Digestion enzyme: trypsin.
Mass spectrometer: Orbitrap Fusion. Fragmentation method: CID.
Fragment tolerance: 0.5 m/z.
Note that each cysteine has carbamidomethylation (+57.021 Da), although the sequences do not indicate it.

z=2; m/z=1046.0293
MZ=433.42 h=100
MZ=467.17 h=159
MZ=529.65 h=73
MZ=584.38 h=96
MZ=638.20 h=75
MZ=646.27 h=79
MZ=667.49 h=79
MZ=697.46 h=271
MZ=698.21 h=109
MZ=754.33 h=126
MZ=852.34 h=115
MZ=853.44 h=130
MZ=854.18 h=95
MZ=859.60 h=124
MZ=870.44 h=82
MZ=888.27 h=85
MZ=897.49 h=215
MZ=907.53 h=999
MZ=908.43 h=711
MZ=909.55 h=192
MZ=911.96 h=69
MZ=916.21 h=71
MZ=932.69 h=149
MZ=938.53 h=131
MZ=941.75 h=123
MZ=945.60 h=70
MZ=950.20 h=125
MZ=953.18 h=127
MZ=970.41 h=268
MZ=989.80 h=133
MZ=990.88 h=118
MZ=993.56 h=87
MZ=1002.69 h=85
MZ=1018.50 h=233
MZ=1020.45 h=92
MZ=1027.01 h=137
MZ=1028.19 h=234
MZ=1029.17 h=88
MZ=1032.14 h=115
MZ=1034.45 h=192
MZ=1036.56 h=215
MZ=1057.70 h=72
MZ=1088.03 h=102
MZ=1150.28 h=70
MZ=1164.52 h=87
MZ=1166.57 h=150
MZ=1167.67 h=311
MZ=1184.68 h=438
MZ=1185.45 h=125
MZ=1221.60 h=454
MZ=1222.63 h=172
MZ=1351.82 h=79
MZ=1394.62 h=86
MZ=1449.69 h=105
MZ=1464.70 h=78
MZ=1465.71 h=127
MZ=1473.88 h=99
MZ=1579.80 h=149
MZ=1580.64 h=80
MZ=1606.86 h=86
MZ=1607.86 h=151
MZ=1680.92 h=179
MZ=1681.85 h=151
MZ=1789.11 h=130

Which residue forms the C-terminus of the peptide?
Arginine, symbol R.

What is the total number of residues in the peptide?
The peptide has 18 residues.

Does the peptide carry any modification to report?
Negative.

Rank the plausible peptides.
1) ILALTDNEGQEPLTEYER, 99%

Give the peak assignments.
467.17 -> y3, 697.46 -> y5, 907.53 -> y7, 1036.56 -> y8, 1164.52 -> y9, 1221.60 -> y10, 1464.70 -> y12, 1579.80 -> y13, 1680.92 -> y14, 897.49 -> y15^2, 989.80 -> y17^2, 870.44 -> b8, 1184.68 -> b11, 1018.50 -> y8-H2O, 853.44 -> b8-NH3, 1166.57 -> b11-H2O, 1167.67 -> b11-NH3, 1606.86 -> b15-H2O, 1607.86 -> b15-NH3, 908.43 -> y7 isotope, 1222.63 -> y10 isotope, 1580.64 -> y13 isotope, 1681.85 -> y14 isotope